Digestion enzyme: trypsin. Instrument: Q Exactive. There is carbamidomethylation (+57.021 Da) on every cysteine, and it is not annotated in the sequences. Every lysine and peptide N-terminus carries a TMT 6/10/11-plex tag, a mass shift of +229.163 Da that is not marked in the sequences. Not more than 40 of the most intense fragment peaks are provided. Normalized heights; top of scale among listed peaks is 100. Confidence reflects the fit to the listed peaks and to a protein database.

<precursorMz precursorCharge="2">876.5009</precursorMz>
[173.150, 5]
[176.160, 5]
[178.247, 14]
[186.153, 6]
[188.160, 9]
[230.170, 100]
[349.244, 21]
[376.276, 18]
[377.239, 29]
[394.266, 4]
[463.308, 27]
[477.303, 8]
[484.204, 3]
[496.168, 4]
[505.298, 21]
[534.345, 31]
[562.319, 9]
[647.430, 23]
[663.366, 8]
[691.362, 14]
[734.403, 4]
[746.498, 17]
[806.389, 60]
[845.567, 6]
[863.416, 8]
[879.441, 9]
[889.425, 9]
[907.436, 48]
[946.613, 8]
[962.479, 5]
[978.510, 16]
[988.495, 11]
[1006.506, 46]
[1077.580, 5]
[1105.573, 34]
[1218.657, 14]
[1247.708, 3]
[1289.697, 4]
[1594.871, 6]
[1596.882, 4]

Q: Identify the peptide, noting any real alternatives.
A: FQGEDTVVIASK, firm, 99%

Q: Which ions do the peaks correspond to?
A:
ion	m/z
tag ion	230.170
a1	349.244
y1	376.276
b1	377.239
y2	463.308
a2	477.303
b2	505.298
y3	534.345
b3	562.319
y4	647.430
a4	663.366
b4	691.362
y5	746.498
b5	806.389
y6	845.567
a6	879.441
b6-18	889.425
b6	907.436
y7	946.613
a7	978.510
b7-18	988.495
b7	1006.506
a8	1077.580
b8	1105.573
b9	1218.657
y10	1247.708
b10	1289.697

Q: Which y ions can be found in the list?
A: y1, y2, y3, y4, y5, y6, y7 and y10.

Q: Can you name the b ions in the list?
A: b1, b2, b3, b4, b5, b6, b7, b8, b9 and b10.

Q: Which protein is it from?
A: Kinesin-1 heavy chain (KIF5B, P33176), residues 33 to 44.

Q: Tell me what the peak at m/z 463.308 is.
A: The ion at m/z 463.308 is y2, corresponding to the last 2 residues (SK), charge 1+.